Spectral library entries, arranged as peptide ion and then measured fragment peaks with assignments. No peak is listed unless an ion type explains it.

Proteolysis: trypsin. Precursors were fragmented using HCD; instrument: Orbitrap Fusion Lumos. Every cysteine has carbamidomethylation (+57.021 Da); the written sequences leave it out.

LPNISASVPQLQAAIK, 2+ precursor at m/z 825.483
147.112[140] <y1>
183.148[247] <a2>
211.143[210] <b2>
297.191[99] <a3>
325.185[466] <b3>
339.201[94] <internal-PQL>
402.269[96] <y4>
410.274[263] <a4>
412.219[99] <internal-PNIS>
438.270[108] <b4>
467.259[99] <internal-PQLQ>
609.333[174] <internal-PQLQAA>
868.520[1000] <y8>
967.589[124] <y9>
1054.620[192] <y10>
1125.655[149] <y11>
1212.689[438] <y12>
1325.771[83] <y13>
Match confidence: very strong